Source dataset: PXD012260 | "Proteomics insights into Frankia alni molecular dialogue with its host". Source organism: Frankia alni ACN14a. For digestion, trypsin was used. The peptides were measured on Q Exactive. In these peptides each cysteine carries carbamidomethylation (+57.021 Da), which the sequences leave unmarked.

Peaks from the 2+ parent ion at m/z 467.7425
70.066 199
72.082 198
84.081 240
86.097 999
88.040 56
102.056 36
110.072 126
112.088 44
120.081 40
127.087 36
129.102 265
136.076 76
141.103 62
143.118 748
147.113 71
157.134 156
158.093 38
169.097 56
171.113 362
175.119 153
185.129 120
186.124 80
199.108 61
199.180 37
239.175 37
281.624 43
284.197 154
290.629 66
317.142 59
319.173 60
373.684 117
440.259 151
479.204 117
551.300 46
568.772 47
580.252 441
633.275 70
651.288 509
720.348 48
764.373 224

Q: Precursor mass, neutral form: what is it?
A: Using (m/z − 1.00728) × 2, the mass is 933.470 Da.

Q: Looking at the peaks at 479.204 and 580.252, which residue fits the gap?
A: That is a gap of 101.048, so it matches threonine (T) (residue mass 101.048).

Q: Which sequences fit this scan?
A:
1. GILATCSGR (confidence 0.99)

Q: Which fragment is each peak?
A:
Imm-L/I	86.097
Imm-R-NH3	112.088
a2	143.118
int(LA-CO)	157.134
y1-NH3	158.093
b2	171.113
y1	175.119
int(LA)	185.129
y5-H2O++	281.624
b3	284.197
y5++	290.629
y6-H2O++	317.142
y3	319.173
y7-H2O++	373.684
y4	479.204
y5	580.252
y6-H2O	633.275
y6	651.288
y7	764.373